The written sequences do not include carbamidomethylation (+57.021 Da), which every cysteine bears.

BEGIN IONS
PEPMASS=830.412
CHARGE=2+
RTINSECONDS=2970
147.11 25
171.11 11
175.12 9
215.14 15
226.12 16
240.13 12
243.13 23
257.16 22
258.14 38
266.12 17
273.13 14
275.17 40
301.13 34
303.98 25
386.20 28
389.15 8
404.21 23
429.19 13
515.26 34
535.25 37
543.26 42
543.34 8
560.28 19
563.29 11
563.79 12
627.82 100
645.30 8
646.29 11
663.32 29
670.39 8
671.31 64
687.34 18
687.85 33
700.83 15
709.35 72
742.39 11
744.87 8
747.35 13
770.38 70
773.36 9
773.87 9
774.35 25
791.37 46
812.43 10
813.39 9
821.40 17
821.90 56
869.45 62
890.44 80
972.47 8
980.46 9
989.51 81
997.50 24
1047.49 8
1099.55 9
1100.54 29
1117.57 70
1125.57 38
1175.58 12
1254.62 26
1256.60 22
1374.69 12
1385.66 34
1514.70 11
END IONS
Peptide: LEYHQVVQQMEQK, probability 99%
Modifications: none
Chemical formula: C72H114N20O23S
Share of listed intensity explained: 85%
Backbone bonds with an ion: 12 of 12
Source protein: Nucleobindin 2 (NUCB2, F6Q8A8)
Position in protein: 401-413
Species: Bos taurus
Residues the ladder does not order: none
Peak annotations: 147.11 is y1+ | 275.17 is y2+ | 404.21 is y3+ | 535.25 is y4+ | 663.32 is y5+ | 791.37 is y6+ | 890.44 is y7+ | 989.51 is y8+ | 1117.57 is y9+ | 1254.62 is y10+ | 627.82 is y10++ | 709.35 is y11++ | 773.87 is y12++ | 243.13 is b2+ | 543.26 is b4+ | 671.31 is b5+ | 770.38 is b6+ | 869.45 is b7+ | 997.50 is b8+ | 1125.57 is b9+ | 563.29 is b9++ | 1256.60 is b10+ | 1385.66 is b11+ | 257.16 is y2-H2O+ | 258.14 is y2-NH3+ | 386.20 is y3-H2O+ | 645.30 is y5-H2O+ | 646.29 is y5-NH3+ | 773.36 is y6-H2O+ | 774.35 is y6-NH3+ | 972.47 is y8-NH3+ | 1099.55 is y9-H2O+ | 1100.54 is y9-NH3+ | 700.83 is y11-NH3++ | 215.14 is a2+ | 515.26 is a4+ | 821.40 is p-H2O++ | 821.90 is p-NH3++ | 266.12 is HQ internal | 273.13 is YH-CO internal | 301.13 is YH internal | 389.15 is QME internal | 429.19 is YHQ internal | 563.79 is b9++ isotope

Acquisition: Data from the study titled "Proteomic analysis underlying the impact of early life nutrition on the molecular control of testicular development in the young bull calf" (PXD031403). The origin of the sample is Bos taurus. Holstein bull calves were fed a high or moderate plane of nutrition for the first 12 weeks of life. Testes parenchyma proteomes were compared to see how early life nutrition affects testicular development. Testis tissue homogenized, digested with PreOmics iST kit; label-free DDA on Q Exactive HF-X with M-Class UPLC, C18 column, 85 min gradient. Conditions of this sample: material: testes parenchyma. Protein cleavage by trypsin. Spectra were acquired by HCD fragmentation.